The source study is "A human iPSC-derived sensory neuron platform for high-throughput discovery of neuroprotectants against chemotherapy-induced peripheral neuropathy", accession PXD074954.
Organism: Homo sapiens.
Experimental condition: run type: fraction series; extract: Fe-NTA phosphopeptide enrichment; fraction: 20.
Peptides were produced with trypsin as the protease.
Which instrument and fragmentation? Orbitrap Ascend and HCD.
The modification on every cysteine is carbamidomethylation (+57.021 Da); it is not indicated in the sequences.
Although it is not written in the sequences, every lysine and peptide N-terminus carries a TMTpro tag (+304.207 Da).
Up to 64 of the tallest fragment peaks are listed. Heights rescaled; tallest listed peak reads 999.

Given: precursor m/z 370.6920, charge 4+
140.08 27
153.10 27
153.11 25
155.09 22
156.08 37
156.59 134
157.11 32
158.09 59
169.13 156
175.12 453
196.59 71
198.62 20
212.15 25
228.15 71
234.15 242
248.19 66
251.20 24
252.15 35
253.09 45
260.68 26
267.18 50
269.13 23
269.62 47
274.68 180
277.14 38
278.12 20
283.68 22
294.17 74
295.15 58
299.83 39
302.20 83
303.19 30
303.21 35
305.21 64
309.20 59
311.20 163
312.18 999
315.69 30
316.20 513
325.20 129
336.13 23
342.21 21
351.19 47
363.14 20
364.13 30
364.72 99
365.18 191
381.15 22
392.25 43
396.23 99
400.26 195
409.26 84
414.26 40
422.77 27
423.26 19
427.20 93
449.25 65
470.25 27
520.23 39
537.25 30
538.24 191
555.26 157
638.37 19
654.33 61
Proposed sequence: SRT[Phospho]PVQDHR
Estimated probability: 0.90
Modified residues: phosphorylation on T3 | Intensity explained: 61% | Bond coverage: 8 of 8 | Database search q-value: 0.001 | Protein: Microtubule-associated protein 1B (MAP1B, P46821) | Organism: Homo sapiens | Precursor neutral mass: 1478.739 Da | Order not fixed by the main ion series: none
Fragment annotation: 175.12 y1, 312.18 y2, 156.59 y2++, 427.20 y3, 555.26 y4, 654.33 y5, 392.25 b1, 274.68 b2++, 365.18 b3++, 157.11 y1-H2O, 158.09 y1-NH3, 294.17 y2-H2O, 295.15 y2-NH3, 537.25 y4-H2O, 538.24 y4-NH3, 269.13 y4-H2O++, 269.62 y4-NH3++, 316.20 b3-H3PO4++, 364.72 b4-H3PO4++, 414.26 b5-H3PO4++, 253.09 int DH, 381.15 int QDH, 305.21 whole tag